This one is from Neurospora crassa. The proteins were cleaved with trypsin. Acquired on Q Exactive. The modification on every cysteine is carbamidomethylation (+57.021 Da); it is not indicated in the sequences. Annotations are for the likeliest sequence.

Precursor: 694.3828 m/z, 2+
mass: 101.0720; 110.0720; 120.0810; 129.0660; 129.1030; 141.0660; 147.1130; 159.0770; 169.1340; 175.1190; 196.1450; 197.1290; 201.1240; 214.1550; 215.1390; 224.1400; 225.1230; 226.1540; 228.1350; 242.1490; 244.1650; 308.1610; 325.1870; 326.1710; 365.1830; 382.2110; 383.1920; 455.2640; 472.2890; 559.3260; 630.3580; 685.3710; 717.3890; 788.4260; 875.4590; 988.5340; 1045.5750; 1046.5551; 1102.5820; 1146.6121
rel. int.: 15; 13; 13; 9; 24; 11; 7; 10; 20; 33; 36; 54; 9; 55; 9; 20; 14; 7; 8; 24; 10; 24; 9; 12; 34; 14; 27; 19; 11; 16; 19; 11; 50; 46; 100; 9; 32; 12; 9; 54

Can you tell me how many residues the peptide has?
14 residues.

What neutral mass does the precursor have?
With 1.00728 as the proton mass, (m/z − 1.00728) × 2 = 1386.751 Da.

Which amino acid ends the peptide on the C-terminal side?
Residue: arginine (R).

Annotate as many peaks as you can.
875.4590 is y9; 214.1550 is a2; 197.1290 is internal LT-H2O; 1146.6121 is y12; 717.3890 is y7; 788.4260 is y8; 175.1190 is y1; 383.1920 is b4-NH3; 242.1490 is b2; 224.1400 is b2-H2O; 630.3580 is y6; 455.2640 is y4-NH3; 559.3260 is y5; 101.0720 is a1; 382.2110 is b4-H2O; 225.1230 is b2-NH3; 326.1710 is b3-NH3; 472.2890 is y4; 141.0660 is internal TG-H2O; 685.3710 is p-H2O(2+); 159.0770 is internal TG; 201.1240 is internal LS; 325.1870 is b3-H2O; 988.5340 is y10; 215.1390 is internal LT

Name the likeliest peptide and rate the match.
QLTGLSASASPTVR, 0.99

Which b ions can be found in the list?
b2.

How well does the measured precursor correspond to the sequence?
The m/z should be 694.3806 in theory, so the error is +3.1 ppm.

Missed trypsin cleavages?
Zero missed sites.

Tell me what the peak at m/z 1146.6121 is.
Peak m/z 1146.6121 -> y12: the last 12 residues (TGLSASASPTVR), charge 1+.